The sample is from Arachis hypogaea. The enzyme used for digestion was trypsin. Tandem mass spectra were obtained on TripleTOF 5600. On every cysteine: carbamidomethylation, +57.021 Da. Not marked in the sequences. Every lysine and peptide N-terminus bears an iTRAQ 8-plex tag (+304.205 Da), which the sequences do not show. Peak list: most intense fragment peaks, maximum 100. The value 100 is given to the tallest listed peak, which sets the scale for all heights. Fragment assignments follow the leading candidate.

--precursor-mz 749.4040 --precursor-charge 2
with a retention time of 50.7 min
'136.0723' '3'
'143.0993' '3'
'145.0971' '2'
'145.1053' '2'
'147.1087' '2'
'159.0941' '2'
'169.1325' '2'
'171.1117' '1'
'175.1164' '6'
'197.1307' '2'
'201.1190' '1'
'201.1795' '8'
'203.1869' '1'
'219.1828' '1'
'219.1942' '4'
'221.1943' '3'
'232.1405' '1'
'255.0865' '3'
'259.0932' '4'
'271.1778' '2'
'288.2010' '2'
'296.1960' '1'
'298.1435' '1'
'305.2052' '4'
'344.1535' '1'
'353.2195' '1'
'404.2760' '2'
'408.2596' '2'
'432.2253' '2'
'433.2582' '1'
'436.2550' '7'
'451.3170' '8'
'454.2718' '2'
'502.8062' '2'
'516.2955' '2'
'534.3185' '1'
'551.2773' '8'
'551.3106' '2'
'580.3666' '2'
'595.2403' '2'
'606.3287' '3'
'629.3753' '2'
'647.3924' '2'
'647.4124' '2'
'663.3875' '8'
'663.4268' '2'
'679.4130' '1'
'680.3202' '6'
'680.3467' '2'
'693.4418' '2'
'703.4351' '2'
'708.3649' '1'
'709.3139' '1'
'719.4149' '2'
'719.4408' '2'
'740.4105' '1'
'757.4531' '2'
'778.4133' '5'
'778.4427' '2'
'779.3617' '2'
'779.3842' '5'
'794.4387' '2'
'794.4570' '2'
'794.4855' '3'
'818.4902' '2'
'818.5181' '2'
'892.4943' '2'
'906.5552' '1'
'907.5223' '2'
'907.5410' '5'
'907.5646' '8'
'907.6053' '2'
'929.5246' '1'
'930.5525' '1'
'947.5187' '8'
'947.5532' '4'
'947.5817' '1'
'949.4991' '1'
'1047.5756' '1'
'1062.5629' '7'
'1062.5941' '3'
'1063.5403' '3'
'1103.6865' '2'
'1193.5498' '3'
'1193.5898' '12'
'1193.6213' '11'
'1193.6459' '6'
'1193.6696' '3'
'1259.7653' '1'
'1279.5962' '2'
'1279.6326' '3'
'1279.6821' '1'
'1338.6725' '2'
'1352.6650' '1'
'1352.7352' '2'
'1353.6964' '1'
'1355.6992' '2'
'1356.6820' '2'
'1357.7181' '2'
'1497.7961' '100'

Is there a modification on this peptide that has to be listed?
None.

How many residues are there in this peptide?
10 amino acid residues.

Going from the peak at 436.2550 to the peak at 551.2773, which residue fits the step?
Gap 115.0223: aspartate (D), residue mass 115.0269.

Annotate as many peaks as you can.
175.1164 is y1 +R, 288.2010 is y2 +L, 606.3287 is y5 +GNF, 719.4149 is y6 +I, 818.4902 is y7 +V, 947.5187 is y8 +E, 1062.5629 is y9 +D, 436.2550 is b1 +M, 551.2773 is b2 +D, 680.3202 is b3 +E, 779.3842 is b4 +V, 949.4991 is b6 +IG, 1063.5403 is b7 +N, 271.1778 is y2-NH3, 929.5246 is y8-H2O, 1193.5898 is b8-NH3, 408.2596 is a1, 740.4105 is prec-H2O^2, 1497.7961 is prec, 432.2253 is internal-IGNF

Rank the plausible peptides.
MDEVIGNFLR (very strong)

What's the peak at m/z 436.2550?
m/z 436.2550 is b1: the first residue (M), charge 1+.